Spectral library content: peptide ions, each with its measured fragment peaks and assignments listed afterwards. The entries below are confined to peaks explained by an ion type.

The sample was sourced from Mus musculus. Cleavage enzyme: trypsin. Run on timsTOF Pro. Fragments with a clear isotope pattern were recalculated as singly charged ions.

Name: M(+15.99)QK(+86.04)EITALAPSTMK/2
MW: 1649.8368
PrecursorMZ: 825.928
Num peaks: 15
490.231 28 b3
563.285 75 y5
619.276 32 b4
634.322 32 y6
732.358 35 b5
747.407 17 y7
818.446 31 y8
904.447 15 b7
919.491 46 y9
1017.528 15 b8
1032.576 25 y10
1088.567 18 b9
1161.616 11 y11
1375.759 17 y12
1650.847 999 parent
Confidence in the match: highly likely, 90%

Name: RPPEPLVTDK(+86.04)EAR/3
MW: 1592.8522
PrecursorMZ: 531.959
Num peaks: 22
289.158 30 b5++
336.698 19 b6-H2O++
345.703 28 b6++
375.200 60 y3
443.735 20 y7-H2O++
452.738 22 y7++
480.256 327 b4
503.272 61 b9++
577.313 107 b5
589.332 33 y4
662.397 53 a6
690.393 976 b6
704.362 245 y5
771.442 15 b7-H2O
787.398 94 y6-H2O
789.462 508 b7
805.407 999 y6
890.510 171 b8
904.473 213 y7
1017.564 29 y8
1419.740 74 b12
1593.867 685 parent
Confidence in the match: highly likely, 90%

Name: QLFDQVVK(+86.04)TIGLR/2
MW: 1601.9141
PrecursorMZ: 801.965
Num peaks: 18
345.224 37 y3
389.217 25 b3
504.238 16 b4
559.354 93 y5
615.276 53 b5-NH3
632.306 18 b5
714.345 78 b6-NH3
731.368 28 b6
773.485 129 y6
813.412 47 b7-NH3
830.438 11 b7
872.554 125 y7
971.622 129 y8
1044.566 26 b8
1099.683 36 y9
1214.710 96 y10
1361.776 226 y11
1602.919 999 parent
Confidence in the match: highly likely, 90%